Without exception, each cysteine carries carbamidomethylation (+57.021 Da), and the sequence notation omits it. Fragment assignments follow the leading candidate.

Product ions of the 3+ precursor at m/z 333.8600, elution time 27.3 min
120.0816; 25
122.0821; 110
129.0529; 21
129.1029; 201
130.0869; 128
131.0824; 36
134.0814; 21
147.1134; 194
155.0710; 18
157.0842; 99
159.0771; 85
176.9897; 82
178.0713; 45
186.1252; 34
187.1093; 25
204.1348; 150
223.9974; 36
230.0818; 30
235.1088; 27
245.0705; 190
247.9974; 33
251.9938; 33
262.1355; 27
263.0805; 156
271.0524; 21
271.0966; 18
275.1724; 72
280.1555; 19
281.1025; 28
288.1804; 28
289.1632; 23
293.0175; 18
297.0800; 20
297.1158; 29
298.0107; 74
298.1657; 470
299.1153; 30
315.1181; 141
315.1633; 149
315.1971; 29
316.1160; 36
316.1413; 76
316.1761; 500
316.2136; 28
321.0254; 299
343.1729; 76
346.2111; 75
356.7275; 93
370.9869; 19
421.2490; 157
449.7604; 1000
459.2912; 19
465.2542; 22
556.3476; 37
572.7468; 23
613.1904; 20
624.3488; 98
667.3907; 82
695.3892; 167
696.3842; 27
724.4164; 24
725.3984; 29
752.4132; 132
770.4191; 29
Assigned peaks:
* 147.1134 = y1 +K
* 204.1348 = y2 +G
* 275.1724 = y3 +A
* 346.2111 = y4 +A
* 459.2912 = y5 +L
* 556.3476 = y6 +P
* 356.7275 = y7++ +R
* 421.2490 = y8++ +E
* 449.7604 = y9++ +G
* 159.0771 = b2 +TG
* 725.3984 = b7
* 129.1029 = y1-H2O
* 130.0869 = y1-NH3
* 186.1252 = y2-H2O
* 187.1093 = y2-NH3
* 262.1355 = b5-H2O++
* 131.0824 = a2
* 343.1729 = int GER
Leading candidate: TGERPLAAGK
Match confidence: 99%
Mods: none
Molecular formula: C42H74N14O14
Monoisotopic mass: 998.5509 Da
Error: +7.3 ppm
Share of listed intensity explained: 40%
Source protein: Myosin light chain kinase 2, skeletal/cardiac muscle (MYLK2, Q9H1R3)
Protein positions: 25-34
Neutral mass: 998.558 Da

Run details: Organism of origin: Homo sapiens. The fragmentation method was HCD.